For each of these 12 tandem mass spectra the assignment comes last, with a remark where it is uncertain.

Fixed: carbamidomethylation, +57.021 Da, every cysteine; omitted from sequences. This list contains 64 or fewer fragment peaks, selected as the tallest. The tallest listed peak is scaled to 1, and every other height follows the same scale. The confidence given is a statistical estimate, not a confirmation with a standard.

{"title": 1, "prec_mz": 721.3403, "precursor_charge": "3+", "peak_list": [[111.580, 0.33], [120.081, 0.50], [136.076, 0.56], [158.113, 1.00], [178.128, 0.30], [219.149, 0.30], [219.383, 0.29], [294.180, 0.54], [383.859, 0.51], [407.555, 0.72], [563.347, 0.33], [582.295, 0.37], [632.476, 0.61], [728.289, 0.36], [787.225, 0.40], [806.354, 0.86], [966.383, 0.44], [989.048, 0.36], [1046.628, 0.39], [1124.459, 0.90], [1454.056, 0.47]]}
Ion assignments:
- 806.354: y7
- 966.383: y8
- 1124.459: y10
- 219.149: a2
- 120.081: imm F
- 136.076: imm Y
Peptide matches:
* VFSDIIYTVASCTENEASR	60%

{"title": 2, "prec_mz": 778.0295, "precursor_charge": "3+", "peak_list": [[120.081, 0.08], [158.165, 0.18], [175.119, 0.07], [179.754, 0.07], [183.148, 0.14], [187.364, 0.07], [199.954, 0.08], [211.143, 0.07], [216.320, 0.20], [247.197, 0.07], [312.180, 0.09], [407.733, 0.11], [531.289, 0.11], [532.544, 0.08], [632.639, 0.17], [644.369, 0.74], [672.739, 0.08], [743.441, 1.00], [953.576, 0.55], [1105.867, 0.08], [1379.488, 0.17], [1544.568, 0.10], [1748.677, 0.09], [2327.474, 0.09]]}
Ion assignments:
- 175.119: y1
- 531.289: y4
- 644.369: y5
- 743.441: y6
- 953.576: y8
- 1379.488: b11
- 183.148: int. PL-CO
- 211.143: int. PL
- 120.081: imm F
Peptide matches:
* NMFHPMDFEDDPLVLNEIR	90%

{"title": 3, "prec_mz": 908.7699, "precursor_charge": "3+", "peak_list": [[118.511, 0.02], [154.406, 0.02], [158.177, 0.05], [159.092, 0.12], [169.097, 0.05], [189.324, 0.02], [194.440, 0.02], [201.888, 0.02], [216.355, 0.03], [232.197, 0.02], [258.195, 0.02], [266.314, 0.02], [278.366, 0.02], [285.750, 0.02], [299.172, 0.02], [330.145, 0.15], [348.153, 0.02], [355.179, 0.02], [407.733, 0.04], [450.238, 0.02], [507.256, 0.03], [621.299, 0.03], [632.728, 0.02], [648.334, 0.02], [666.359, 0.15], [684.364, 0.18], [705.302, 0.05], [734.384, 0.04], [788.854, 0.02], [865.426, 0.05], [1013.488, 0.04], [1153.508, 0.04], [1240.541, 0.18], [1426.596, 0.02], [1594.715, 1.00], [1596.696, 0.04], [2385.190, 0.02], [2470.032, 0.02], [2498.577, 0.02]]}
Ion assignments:
- 621.299: y6
- 734.384: y7
- 865.426: y8
- 1153.508: y10
- 1240.541: y11
- 1594.715: y14
- 684.364: b8
- 705.302: y12-NH3^2
- 788.854: y14-H2O^2
- 666.359: b8-H2O
- 169.097: int. PA
- 299.172: int. GAGI
- 330.145: int. PYS-H2O
- 348.153: int. PYS
- 159.092: imm W
Peptide matches:
* QASVGAGIPYSVPAWSCQMICGSGLK	90%

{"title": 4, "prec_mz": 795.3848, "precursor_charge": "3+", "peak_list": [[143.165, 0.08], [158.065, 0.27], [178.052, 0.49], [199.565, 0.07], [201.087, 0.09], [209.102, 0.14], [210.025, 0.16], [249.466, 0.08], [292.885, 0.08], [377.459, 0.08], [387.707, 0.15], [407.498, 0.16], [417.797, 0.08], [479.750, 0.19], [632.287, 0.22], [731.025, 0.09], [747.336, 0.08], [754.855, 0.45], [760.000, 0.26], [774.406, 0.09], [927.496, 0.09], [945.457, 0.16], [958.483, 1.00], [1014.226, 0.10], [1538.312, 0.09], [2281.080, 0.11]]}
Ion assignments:
- 774.406: y8
- 387.707: y8^2
- 958.483: y10
- 479.750: y10^2
- 201.087: b2
Peptide matches:
* AEADKVYTFTDNAPSPSIGSASR	60%

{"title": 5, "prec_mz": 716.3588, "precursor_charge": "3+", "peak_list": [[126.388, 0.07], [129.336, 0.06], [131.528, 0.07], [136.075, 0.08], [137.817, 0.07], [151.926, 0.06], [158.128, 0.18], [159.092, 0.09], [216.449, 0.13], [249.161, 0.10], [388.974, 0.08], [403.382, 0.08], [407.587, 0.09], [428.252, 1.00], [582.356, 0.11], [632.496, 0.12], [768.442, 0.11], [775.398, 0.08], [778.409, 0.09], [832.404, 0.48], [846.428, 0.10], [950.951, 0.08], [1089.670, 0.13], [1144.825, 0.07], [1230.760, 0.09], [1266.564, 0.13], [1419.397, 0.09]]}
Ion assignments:
- 428.252: y4
- 832.404: y8
- 1266.564: y12
- 582.356: b5
- 768.442: b6
- 159.092: imm W
Peptide matches:
* QLLNLWISDTMSSTEPPSK	90%

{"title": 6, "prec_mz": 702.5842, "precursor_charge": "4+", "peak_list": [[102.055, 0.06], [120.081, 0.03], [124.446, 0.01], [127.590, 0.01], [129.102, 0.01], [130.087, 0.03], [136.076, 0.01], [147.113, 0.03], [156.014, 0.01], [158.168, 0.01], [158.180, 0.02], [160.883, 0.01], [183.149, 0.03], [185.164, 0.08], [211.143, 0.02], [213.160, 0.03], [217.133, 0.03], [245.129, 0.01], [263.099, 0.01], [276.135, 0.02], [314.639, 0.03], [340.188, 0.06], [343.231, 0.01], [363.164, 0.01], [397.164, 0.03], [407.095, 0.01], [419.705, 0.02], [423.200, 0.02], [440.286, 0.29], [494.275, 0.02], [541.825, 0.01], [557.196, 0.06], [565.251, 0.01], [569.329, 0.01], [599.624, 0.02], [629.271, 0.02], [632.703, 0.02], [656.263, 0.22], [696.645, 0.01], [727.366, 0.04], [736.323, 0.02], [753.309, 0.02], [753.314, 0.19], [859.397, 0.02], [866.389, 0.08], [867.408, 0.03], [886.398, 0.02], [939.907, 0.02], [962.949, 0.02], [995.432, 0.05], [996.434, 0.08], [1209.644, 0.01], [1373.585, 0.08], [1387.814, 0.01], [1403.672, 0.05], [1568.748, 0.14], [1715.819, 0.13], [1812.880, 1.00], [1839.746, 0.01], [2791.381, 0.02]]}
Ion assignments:
- 147.113: y1
- 343.231: y3
- 440.286: y4
- 569.329: y5
- 1209.644: y10
- 727.366: y12^2
- 1568.748: y13
- 1715.819: y14
- 1812.880: y15
- 397.164: b3
- 557.196: b4
- 656.263: b5
- 753.314: b6
- 866.389: b7
- 995.432: b8
- 129.102: y1-H2O
- 130.087: y1-NH3
- 962.949: y16-NH3^2
- 183.149: int. PL-CO
- 211.143: int. PL
- 217.133: int. PF-CO
- 245.129: int. PF
- 340.188: int. PLE
- 102.055: imm E
- 120.081: imm F
- 136.076: imm Y
Peptide matches:
* CVHCVPLEPFDEDYLNHLEPPVK	99%

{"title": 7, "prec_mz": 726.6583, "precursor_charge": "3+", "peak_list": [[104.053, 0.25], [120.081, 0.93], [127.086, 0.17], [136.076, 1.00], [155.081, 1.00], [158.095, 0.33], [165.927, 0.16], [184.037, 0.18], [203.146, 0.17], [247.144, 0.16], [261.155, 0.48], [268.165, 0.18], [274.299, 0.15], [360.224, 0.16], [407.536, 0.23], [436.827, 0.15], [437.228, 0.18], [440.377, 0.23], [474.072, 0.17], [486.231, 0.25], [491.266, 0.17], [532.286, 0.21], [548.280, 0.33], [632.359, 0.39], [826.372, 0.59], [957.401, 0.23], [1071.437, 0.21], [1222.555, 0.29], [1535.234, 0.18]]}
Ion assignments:
- 261.155: y3
- 360.224: y4
- 491.266: y5
- 548.280: y6
- 826.372: y8
- 957.401: y9
- 155.081: b2
- 268.165: b3
- 127.086: a2
- 104.053: imm M
- 120.081: imm F
- 136.076: imm Y
Peptide matches:
* GPIPGYGSGFSSGGMDYGMVGGK	90%

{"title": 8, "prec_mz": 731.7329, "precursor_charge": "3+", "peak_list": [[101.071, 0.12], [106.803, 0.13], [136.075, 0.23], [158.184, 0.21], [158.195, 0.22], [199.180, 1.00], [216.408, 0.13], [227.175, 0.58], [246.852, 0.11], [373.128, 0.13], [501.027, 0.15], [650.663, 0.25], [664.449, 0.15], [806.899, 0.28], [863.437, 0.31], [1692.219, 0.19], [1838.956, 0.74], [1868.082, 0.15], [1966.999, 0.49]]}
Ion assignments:
- 806.899: y13^2
- 863.437: y14^2
- 1838.956: y15
- 1966.999: y16
- 227.175: b2
- 199.180: a2
- 101.071: imm Q
- 136.075: imm Y
Peptide matches:
* LLQIIERYPEETLSLM(ox)TK	60%

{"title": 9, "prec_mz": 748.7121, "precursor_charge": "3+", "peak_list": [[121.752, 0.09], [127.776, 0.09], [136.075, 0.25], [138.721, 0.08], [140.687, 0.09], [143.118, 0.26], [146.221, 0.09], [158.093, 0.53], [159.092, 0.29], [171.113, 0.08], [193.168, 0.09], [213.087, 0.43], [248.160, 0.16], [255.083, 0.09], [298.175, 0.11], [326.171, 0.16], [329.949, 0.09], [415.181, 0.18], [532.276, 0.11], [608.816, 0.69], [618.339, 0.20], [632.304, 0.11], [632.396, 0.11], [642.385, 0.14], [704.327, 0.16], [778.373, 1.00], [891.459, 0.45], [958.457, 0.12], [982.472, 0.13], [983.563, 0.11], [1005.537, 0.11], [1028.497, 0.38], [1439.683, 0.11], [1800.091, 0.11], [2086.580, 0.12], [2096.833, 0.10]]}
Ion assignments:
- 248.160: y2
- 618.339: y5
- 778.373: y6
- 891.459: y7
- 608.816: y10^2
- 171.113: b2
- 1028.497: b9
- 143.118: a2
- 213.087: int. PD
- 326.171: int. PDI
- 159.092: imm W
Peptide matches:
* GLDWVKEEAPDILCLQETK	90%

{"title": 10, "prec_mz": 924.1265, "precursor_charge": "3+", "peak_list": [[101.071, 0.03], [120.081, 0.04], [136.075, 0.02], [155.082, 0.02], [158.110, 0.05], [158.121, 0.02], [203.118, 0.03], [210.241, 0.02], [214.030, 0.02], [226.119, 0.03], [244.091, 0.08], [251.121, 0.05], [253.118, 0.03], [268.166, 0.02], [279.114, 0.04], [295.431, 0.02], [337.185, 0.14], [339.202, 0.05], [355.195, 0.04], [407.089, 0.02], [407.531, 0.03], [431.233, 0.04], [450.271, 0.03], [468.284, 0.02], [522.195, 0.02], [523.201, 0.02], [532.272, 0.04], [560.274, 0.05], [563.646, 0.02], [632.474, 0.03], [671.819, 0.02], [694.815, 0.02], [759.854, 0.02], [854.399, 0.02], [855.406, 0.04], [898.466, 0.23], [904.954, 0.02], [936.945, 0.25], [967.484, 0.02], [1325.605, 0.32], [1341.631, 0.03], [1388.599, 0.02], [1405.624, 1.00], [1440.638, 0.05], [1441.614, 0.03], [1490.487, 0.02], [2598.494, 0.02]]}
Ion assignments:
- 1405.624: y13
- 759.854: y14^2
- 936.945: y18^2
- 431.233: b4
- 560.274: b5
- 898.466: b8
- 1341.631: y13-CH4SO
- 1388.599: y13-NH3
- 904.954: y18-CH4SO^2
- 155.082: int. PG
- 226.119: int. PQ
- 268.166: int. IPG
- 339.202: int. PQI
- 355.195: int. PGIS
- 468.284: int. PGISI
- 101.071: imm Q
Peptide matches:
* MSLVEPQIPGISIPTDTSNM(ox)DLNGPK	60%

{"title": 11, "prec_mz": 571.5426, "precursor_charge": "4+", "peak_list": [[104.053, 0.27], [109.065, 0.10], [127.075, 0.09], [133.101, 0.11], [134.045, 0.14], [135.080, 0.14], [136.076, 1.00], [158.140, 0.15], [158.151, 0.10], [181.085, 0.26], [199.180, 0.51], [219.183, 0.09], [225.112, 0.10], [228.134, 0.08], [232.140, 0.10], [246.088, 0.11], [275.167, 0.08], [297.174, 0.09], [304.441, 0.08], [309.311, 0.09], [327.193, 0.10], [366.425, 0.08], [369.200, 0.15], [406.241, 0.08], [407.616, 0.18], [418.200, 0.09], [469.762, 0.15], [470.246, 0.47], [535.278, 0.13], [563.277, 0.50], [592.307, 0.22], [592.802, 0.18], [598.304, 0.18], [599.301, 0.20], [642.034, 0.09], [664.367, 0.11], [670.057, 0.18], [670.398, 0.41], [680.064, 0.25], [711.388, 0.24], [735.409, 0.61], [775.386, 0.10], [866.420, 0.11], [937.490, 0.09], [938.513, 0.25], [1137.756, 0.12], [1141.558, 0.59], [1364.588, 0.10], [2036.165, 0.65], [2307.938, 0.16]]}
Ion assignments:
- 232.140: y2
- 369.200: y3
- 470.246: y4
- 598.304: y5
- 711.388: y6
- 938.513: y8
- 469.762: y8^2
- 535.278: y9^2
- 592.307: y10^2
- 297.174: b5^2
- 664.367: b6
- 735.409: b7
- 937.490: b9
- 199.180: a2
- 228.134: int. NL
- 246.088: int. NM
- 104.053: imm M
- 136.076: imm Y
Peptide matches:
* IITHQAAMAYNMNLLQTHGR	99%

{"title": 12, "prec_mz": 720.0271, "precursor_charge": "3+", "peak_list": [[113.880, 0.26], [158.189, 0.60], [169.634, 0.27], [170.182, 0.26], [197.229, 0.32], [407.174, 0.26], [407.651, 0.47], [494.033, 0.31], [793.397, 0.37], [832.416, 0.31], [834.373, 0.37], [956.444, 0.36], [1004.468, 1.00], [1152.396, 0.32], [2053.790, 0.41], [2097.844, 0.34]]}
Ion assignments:
- 834.373: y7
- 1004.468: y9
- 793.397: b7
- 956.444: b8
Peptide matches:
* YATKPMTYVVGIDSDGWVR	60%

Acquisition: Sample: Homo sapiens. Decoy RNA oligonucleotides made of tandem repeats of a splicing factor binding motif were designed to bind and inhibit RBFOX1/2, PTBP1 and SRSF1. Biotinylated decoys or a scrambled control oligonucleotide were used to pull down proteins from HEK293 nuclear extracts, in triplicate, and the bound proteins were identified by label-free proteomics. enzyme=trypsin. Instrument: Q Exactive. Where isotope peaks gave a fragment's charge, it was converted to its singly charged m/z.